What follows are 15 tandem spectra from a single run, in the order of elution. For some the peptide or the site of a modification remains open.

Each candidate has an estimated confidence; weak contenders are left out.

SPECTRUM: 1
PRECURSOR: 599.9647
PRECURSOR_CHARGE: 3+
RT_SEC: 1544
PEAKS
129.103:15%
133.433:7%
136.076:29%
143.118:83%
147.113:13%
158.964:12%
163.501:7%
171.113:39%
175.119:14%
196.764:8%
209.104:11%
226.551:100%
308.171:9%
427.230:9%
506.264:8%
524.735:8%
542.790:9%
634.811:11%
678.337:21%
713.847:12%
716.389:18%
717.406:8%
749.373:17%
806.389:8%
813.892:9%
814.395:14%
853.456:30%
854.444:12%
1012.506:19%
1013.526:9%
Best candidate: AVEAASSEAQHAELVER via the M+1 peak (prob. 99%)
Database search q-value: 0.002
Stretches of unproven order: A1-V2, S7-Q10, A12-E16
Interpreted peaks:
- a2+, 143.12
- b2+, 171.11
- y1+, 175.12
- int. HA, 209.10
- y7++, 427.23
- y11++, 634.81
- y12++, 678.34
- y13++, 713.85
- y6+, 716.39
- y14++, 749.37
- y15++, 813.89
- y15++ isotope, 814.40
- y7+, 853.46

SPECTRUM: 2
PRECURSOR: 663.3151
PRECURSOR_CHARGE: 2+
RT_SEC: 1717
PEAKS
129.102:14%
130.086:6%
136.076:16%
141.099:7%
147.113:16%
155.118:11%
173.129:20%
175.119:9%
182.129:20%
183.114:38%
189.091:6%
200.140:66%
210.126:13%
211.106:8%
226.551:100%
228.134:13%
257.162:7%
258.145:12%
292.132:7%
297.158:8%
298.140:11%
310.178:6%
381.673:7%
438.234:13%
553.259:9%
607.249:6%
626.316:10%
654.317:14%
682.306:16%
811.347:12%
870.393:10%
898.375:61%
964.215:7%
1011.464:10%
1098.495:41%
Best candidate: QVSLSEEDYQK (prob. 99%)
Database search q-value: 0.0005
Cleavage: one end was not made by the enzyme
Stretches of unproven order: Q1-V2, Y9-Q10
Interpreted peaks:
- y1-H2O+, 129.10
- y1-NH3+, 130.09
- Imm-Y, 136.08
- y1+, 147.11
- a2+, 200.14
- b2-H2O+, 210.13
- b2-NH3+, 211.11
- b2+, 228.13
- y2-H2O+, 257.16
- y2-NH3+, 258.15
- int. YQ, 292.13
- b3-H2O+, 297.16
- b3-NH3+, 298.14
- y3+, 438.23
- y4+, 553.26
- b6-H2O+, 626.32
- precursor-H2O++, 654.32
- y5+, 682.31
- y6+, 811.35
- b8-H2O+, 870.39
- y7+, 898.38
- y8+, 1011.46
- y9+, 1098.50

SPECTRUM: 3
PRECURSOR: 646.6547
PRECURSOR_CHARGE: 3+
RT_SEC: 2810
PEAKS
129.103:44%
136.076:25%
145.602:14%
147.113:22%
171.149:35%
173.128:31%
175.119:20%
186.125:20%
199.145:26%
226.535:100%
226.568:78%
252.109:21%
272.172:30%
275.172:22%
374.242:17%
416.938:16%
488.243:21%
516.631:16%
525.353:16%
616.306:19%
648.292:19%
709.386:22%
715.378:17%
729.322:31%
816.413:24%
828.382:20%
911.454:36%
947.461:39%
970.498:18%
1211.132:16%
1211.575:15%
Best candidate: VVVTSSC(+57.02)ASVMTVQSEPR via the M+1 peak (prob. 90%)
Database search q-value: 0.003
Stretches of unproven order: V3-V10, S15-E16
Interpreted peaks:
- a2+, 171.15
- y1+, 175.12
- b2+, 199.15
- y2+, 272.17
- y4+, 488.24
- y5+, 616.31
- y6+, 715.38
- y7+, 816.41
- y8+, 947.46

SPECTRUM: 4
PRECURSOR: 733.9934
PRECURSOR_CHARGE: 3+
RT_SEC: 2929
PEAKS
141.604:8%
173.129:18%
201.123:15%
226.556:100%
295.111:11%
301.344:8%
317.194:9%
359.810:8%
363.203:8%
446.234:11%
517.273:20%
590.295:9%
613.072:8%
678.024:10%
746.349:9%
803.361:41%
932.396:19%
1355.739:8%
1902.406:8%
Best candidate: TVFM(+15.99)LGSDGSQQEGNDAEAAR via the M+1 peak (prob. 90%)
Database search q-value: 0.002
Stretches of unproven order: T1-V2, F3-Q12, N15-D16, A19-R21
Interpreted peaks:
- a2+, 173.13
- b2+, 201.12
- int. FM(+15.99), 295.11
- y3+, 317.19
- y4+, 446.23
- y5+, 517.27
- b5-H2O+, 590.30
- y7+, 746.35
- y8+, 803.36
- y9+, 932.40

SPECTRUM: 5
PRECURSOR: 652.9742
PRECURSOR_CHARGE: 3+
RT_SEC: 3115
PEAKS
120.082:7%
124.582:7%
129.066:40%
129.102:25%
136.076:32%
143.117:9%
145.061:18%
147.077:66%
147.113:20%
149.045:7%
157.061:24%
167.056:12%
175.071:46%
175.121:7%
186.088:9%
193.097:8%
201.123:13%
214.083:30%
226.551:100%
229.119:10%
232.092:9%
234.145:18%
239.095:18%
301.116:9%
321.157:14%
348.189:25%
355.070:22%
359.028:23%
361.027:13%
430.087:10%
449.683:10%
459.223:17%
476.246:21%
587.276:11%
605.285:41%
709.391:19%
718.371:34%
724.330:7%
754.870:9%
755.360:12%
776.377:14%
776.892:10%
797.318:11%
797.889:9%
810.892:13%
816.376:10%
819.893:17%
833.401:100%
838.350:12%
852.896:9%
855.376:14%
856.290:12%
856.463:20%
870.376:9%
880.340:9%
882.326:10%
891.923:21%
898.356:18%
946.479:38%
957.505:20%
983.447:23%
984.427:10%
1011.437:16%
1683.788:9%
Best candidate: unknown

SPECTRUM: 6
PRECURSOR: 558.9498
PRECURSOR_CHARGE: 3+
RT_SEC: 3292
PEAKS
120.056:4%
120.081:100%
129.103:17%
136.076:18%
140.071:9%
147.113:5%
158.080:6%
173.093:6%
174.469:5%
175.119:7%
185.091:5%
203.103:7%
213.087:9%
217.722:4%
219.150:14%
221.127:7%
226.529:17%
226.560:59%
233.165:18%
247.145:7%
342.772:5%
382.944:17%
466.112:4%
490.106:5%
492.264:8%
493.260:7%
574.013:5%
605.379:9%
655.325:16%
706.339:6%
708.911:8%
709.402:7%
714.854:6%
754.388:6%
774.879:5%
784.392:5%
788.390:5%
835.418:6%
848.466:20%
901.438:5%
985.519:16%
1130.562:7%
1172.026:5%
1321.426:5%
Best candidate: VFNNSQHGADLFGLR (prob. 90%)
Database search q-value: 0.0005
Cleavage: one end was not made by the enzyme
Stretches of unproven order: N3-Q6, G8-D10, L11-L14
Interpreted peaks:
- Imm-F, 120.08
- y1+, 175.12
- a2+, 219.15
- b2+, 247.15
- y9++, 493.26
- y5+, 605.38
- y13-NH3++, 706.34
- y13++, 714.85
- y14++, 788.39
- y8+, 848.47
- y9+, 985.52

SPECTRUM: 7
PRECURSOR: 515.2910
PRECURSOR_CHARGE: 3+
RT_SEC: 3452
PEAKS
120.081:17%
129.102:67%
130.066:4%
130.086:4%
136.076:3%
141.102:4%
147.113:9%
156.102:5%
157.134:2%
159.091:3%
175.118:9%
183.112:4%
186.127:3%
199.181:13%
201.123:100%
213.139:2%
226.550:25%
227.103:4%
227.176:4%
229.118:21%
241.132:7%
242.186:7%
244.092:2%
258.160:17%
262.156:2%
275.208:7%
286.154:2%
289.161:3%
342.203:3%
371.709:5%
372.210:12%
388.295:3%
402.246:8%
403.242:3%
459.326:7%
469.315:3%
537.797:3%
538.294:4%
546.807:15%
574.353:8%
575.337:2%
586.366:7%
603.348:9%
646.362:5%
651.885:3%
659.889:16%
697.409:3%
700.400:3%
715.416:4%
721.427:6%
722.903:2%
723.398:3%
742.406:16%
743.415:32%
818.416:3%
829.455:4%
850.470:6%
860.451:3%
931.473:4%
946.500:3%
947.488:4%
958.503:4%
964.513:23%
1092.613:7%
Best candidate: none found

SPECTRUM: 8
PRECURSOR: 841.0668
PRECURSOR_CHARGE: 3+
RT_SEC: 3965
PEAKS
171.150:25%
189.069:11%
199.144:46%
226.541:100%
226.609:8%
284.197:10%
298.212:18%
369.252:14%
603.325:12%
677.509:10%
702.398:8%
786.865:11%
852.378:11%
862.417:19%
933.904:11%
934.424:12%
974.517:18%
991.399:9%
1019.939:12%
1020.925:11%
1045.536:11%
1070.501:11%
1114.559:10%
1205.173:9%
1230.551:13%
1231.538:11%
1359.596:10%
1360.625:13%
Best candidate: VVVALGDYMNVEC(+57.02)HAC(+57.02)VGGTNVR via the M+1 peak (prob. 99%)
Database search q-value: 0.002
Stretches of unproven order: G6-D7, N10-V11, H14-A15, G18-R23
Interpreted peaks:
- a2+, 171.15
- b2+, 199.14
- int. VAL, 284.20
- b3+, 298.21
- b4+, 369.25
- y6+, 603.33
- y7+, 702.40
- y14++, 786.87
- y15++, 852.38
- y8+, 862.42
- y16++, 933.90
- y18++, 1019.94
- y10+, 1070.50
- y11+, 1230.55
- y12+, 1359.60

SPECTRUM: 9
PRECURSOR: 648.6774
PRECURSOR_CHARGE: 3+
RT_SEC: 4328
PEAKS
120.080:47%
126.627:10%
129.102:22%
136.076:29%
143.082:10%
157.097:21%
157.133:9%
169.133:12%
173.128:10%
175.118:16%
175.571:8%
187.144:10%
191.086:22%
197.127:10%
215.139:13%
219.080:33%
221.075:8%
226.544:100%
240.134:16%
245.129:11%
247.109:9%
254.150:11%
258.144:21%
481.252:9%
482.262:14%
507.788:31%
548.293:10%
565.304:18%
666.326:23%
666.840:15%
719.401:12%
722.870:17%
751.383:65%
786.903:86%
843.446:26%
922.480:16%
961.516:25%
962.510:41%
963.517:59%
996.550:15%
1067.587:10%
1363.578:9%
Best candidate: VGTLAGISDDIEDLRVNR via the M+1 peak (prob. 99%)
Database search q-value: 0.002
Stretches of unproven order: S8-D9, I11-N17
Interpreted peaks:
- a2+, 129.10
- b2+, 157.10
- y1+, 175.12
- int. TL-CO, 187.14
- int. TL-H2O, 197.13
- int. TL, 215.14
- b3-H2O+, 240.13
- b3+, 258.14
- y8++, 507.79
- y9++, 565.30
- y11++, 666.33
- y12++, 722.87
- y13++, 751.38
- y14++, 786.90
- y15++, 843.45
- y17++, 922.48
- y8-H2O+, 996.55

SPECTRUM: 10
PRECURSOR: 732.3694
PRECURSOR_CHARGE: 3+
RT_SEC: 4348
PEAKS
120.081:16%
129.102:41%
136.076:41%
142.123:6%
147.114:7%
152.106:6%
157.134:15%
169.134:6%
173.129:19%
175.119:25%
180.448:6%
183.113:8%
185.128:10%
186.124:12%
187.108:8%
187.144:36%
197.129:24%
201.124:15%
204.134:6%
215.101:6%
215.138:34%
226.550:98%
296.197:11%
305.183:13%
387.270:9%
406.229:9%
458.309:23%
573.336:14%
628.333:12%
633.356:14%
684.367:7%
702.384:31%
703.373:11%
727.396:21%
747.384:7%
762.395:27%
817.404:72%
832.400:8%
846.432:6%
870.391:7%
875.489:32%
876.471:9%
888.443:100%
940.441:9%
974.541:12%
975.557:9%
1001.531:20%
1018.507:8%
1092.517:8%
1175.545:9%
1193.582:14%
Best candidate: GKVDIDVYSDTLADEDALVR via the M+1 peak (prob. 99%)
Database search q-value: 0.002
Stretches of unproven order: G1-K2, V3-D6, Y8-D10, L18-V19
Interpreted peaks:
- Imm-Y, 136.08
- int. LA-CO, 157.13
- y1+, 175.12
- int. LA, 185.13
- b2+, 186.12
- int. TL-CO, 187.14
- int. TL-H2O, 197.13
- int. TL, 215.14
- y3+, 387.27
- y4+, 458.31
- y5+, 573.34
- b6+, 628.33
- y6-H2O+, 684.37
- y6+, 702.38
- b7+, 727.40
- y7+, 817.40
- y15-H2O++, 832.40
- y8+, 888.44
- y9+, 1001.53
- b10+, 1092.52
- b11-H2O+, 1175.55
- b11+, 1193.58

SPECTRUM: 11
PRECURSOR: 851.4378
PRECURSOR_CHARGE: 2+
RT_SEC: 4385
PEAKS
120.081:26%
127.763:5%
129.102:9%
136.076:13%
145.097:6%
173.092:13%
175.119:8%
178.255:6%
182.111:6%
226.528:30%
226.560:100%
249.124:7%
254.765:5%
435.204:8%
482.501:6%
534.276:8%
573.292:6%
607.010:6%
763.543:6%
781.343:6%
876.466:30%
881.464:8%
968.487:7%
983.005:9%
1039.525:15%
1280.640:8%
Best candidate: TAFTGALASYAIVC(+57.02)QK via the M+1 peak (prob. 90%)
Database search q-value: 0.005
Stretches of unproven order: T1-A2, F3-L7, Y10-I12, C14-K16
Interpreted peaks:
- Imm-F, 120.08
- y1-H2O+, 129.10
- Imm-Y, 136.08
- a2+, 145.10
- b2+, 173.09
- y3+, 435.20
- y4+, 534.28
- y7+, 881.46
- y8+, 968.49
- y9+, 1039.53

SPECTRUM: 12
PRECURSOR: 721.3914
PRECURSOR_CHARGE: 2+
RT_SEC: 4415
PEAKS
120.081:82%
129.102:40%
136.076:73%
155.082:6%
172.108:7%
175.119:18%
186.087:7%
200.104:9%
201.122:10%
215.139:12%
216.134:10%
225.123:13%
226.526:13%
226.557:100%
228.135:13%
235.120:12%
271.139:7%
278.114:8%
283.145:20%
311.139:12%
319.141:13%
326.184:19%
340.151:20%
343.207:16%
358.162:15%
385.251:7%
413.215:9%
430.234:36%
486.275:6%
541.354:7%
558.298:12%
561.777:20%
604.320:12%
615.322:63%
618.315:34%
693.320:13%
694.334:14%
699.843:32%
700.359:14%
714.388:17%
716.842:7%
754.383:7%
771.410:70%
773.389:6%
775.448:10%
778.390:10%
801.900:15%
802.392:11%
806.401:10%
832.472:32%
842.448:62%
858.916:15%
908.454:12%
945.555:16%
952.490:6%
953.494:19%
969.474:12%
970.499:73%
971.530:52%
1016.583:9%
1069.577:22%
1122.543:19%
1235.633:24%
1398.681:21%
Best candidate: FYNAIGGGYIPLR via the M+1 peak (prob. 80%); or something unlisted (prob. 20%)
Interpreted peaks:
- Imm-F, 120.08
- Imm-Y, 136.08
- y1+, 175.12
- int. IGG, 228.14
- int. GGY, 278.11
- a2+, 283.15
- b2+, 311.14
- y7+, 775.45
- y8+, 832.47
- y9+, 945.56
- y10+, 1016.58

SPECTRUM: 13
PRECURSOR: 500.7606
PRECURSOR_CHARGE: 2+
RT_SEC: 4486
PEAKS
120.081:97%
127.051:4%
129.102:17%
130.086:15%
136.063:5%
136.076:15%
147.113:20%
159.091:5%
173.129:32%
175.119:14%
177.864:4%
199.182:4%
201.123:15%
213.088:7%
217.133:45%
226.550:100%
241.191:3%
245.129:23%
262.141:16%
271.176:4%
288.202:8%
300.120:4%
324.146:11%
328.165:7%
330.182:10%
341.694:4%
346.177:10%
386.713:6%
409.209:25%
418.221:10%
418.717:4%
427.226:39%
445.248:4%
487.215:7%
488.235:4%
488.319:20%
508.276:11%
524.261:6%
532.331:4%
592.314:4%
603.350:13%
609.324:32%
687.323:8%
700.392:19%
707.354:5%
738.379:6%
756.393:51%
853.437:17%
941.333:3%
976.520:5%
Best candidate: FPFTVFDK (prob. 99%)
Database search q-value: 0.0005
Cleavage: one end was not made by the enzyme
Stretches of unproven order: none
Interpreted peaks:
- Imm-F, 120.08
- y1-H2O+, 129.10
- y1-NH3+, 130.09
- y1+, 147.11
- int. TV-CO, 173.13
- int. TV, 201.12
- a2+, 217.13
- b2+, 245.13
- y2+, 262.14
- int. PFT-H2O, 328.17
- int. PFT, 346.18
- y3+, 409.21
- y7-H2O++, 418.22
- y7-NH3++, 418.72
- y7++, 427.23
- int. PFTV, 445.25
- y4+, 508.28
- b5+, 592.31
- y5+, 609.32
- y6-H2O+, 738.38
- y6+, 756.39

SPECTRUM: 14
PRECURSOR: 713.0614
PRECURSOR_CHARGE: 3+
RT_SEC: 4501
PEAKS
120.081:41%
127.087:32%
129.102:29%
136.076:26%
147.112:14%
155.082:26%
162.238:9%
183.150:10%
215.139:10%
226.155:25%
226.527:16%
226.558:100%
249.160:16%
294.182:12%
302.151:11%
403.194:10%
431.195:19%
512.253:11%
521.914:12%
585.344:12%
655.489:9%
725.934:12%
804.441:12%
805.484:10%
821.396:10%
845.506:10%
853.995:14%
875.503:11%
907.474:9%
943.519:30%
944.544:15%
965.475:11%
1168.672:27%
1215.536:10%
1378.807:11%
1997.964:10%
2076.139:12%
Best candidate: GPFEVGTAPIPKPGPGEVLFK (prob. 90%)
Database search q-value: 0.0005
Cleavage: one end was not made by the enzyme
Stretches of unproven order: G1-P2, V5-A8, P9-I10, P11-K12, P13-L19
Interpreted peaks:
- Imm-F, 120.08
- a2+, 127.09
- y1-H2O+, 129.10
- y1+, 147.11
- b2+, 155.08
- y2+, 294.18
- b3+, 302.15
- a4+, 403.19
- b4+, 431.20
- b5-H2O+, 512.25
- y17++, 854.00
- y9+, 943.52
- y11+, 1168.67
- y13+, 1378.81

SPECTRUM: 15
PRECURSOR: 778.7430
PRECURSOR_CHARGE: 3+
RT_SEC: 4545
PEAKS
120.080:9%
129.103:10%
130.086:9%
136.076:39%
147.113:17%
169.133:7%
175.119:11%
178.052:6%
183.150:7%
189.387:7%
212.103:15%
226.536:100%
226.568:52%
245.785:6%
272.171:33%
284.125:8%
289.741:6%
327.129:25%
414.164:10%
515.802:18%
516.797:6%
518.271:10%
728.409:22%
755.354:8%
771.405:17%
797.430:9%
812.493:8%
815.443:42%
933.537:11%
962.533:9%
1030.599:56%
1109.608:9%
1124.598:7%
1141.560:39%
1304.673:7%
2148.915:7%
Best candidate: RPYTPISPNDYPGEVQFLIK (prob. 90%)
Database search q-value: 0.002
Cleavage: one end was not made by the enzyme
Stretches of unproven order: R1-T4, P5-I6, P8-D10, G13-I19
Interpreted peaks:
- Imm-F, 120.08
- y1-H2O+, 129.10
- y1-NH3+, 130.09
- Imm-Y, 136.08
- y1+, 147.11
- int. PN, 212.10
- int. PGE, 284.13
- int. PND, 327.13
- int. SPND, 414.16
- y9++, 515.80
- b4+, 518.27
- b6+, 728.41
- b7-H2O+, 797.43
- b7+, 815.44
- y8+, 933.54
- y9+, 1030.60
- b10+, 1141.56

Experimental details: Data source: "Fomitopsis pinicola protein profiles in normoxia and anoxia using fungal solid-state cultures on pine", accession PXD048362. The biological material was derived from Fomitopsis pinicola. Digestion protease: trypsin. Mass spectrometer used: Orbitrap Exploris 480.